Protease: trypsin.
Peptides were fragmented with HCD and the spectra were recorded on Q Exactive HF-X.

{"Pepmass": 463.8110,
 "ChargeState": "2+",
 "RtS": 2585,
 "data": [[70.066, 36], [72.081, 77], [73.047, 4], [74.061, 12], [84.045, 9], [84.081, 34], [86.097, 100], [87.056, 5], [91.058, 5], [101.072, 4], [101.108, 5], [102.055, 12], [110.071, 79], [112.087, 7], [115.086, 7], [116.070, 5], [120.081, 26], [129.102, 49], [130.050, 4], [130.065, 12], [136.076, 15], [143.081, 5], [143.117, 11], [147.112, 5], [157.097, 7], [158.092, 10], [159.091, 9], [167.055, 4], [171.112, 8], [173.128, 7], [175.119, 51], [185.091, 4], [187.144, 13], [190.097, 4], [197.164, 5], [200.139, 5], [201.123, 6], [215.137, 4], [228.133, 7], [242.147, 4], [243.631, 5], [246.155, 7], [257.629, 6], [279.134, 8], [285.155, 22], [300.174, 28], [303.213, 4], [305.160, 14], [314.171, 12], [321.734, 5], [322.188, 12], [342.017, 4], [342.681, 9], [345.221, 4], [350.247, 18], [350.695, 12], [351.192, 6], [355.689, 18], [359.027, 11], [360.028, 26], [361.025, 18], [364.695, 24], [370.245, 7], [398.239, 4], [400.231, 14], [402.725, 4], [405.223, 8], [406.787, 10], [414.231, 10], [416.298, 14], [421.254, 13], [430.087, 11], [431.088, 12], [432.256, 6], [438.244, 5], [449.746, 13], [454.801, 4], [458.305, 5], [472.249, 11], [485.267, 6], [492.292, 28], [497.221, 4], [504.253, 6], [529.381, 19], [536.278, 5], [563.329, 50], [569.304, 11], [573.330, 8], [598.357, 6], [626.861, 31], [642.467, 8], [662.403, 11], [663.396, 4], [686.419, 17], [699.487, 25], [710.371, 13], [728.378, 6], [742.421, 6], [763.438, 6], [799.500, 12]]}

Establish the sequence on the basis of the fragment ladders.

In neutral form, the 2+ precursor at m/z 463.8110 has a mass of 925.607 Da.

y series from the C-terminal end, starting value H2O + H+ (19.018):
y1 175.119: +156.101 = R
y2 303.213: +128.094 = K
y3 416.298: +113.085 = L/I
y4 529.381: +113.083 = L/I
y5 642.467: +113.086 = L/I
y6 699.487: +57.020 = G
From the final y ion to the full peptide (MH+): 227.13 = a gap that may be A + R, or L/I + N, or Q + V (this step gives no order)

b ladder from the N-terminus, baseline proton = 1.007:
b 228.133: +227.126 = a gap that may be A + R, or L/I + N, or Q + V (this step gives no order)
b 285.155: +57.022 = G
b 398.239: +113.084 = L/I

What the steps support is {227.126}GLLLKR; they leave the rest open. L stands for leucine or isoleucine, which have the same mass.

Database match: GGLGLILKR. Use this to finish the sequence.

Gap 227.126 -> GGL (227.127)
Peptide mass: 925.607 Da (calculated).

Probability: 0.99
Fragment annotation: immonium L/I (86.097) | y1 (175.119) | immonium K-NH3 (84.081) | y6 (699.487) | b4 (285.155) | y4 (529.381) | y6(2+) (350.247) | y3 (416.298) | y7(2+) (406.787) | y1-NH3 (158.092) | y5 (642.467) | a5 (370.245) | b3 (228.133) | immonium R-NH3 (112.087) | a2 (87.056) | immonium K (101.108) | a3 (200.139) | y5(2+) (321.734) | prec-H2O(2+) (454.801) | b5 (398.239) | y2 (303.213)
Likely co-fragmented peptide: HGRYLTVAAVFR, charge 3, m/z 463.93; its peaks: y2 (322.188) | y3 (421.254) | y4 (492.292) | y5 (563.329) | b6 (728.378)